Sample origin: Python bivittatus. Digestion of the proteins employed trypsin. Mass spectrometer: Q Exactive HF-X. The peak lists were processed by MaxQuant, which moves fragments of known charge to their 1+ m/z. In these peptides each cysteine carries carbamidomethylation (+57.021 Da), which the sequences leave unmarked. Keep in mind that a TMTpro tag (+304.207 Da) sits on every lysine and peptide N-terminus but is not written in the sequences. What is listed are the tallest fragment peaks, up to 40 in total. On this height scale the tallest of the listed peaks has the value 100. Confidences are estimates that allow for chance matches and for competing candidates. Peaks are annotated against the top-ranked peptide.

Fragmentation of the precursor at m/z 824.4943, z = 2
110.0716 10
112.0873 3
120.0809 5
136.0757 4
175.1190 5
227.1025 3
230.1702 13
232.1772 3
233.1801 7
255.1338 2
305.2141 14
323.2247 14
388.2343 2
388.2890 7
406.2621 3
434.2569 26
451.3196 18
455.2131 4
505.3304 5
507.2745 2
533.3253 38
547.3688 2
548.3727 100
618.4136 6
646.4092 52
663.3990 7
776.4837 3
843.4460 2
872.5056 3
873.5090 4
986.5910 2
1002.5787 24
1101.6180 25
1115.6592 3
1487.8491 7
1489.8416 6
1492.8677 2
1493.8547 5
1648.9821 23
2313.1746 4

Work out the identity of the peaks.
- 227.1025: PE internal
- 305.2141: cleaved tag
- 406.2621: a1
- 434.2569: b1
- 451.3196: y1
- 455.2131: PEID internal
- 505.3304: a2
- 533.3253: b2
- 548.3727: y2
- 618.4136: a3
- 646.4092: b3
- 663.3990: y3
- 776.4837: y4
- 872.5056: b5
- 1002.5787: y6
- 1115.6592: y7

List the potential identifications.
EVIPEIDPK
Match confidence: confident, 99%